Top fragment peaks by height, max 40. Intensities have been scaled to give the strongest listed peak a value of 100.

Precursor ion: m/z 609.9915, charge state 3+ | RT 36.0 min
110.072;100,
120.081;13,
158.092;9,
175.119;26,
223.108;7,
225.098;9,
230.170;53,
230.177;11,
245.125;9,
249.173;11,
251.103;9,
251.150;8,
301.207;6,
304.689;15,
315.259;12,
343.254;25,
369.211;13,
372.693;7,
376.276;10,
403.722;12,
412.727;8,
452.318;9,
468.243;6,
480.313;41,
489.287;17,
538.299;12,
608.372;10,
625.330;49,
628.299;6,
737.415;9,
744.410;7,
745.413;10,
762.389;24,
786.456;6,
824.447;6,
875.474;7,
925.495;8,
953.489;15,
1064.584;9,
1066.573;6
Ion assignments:
175.119	y1
538.299	y4
625.330	y5
762.389	y6
875.474	y7
343.254	b1
480.313	b2
608.372	b3
304.689	b3++
737.415	b4
369.211	b4++
824.447	b5
412.727	b5++
953.489	b6
1066.573	b7
158.092	y1-NH3
245.125	y2-NH3
372.693	y6-H2O++
403.722	b5-H2O++
468.243	b6-H2O++
315.259	a1
452.318	a2
925.495	a6
223.108	SY-CO internal
225.098	HS internal
251.103	SY internal
251.150	LH internal
110.072	immonium H
230.170	whole tag
Possible peptides:
#1 [+229.1629]-IHQESELHSYLSR [0.99]
Monoisotopic mass: 1826.9478 Da
Mass error: +2.7 ppm
Share of listed intensity explained: 83%
Cleavages seen: 10 of 12
Protein match: E3 ubiquitin-protein ligase CHIP (STUB1, Q9UNE7)
Residues: 155-167
Protein's organism: Homo sapiens
Measured neutral mass: 1826.953 Da
Order taken from the database: Y10-S12

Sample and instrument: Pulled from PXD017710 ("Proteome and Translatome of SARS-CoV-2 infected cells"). The sample is from Homo sapiens. Recorded for this sample: run type: fraction series; material: cells; fraction: 7. Digest: trypsin. The instrument in this experiment was Q Exactive HF; ions were fragmented by HCD.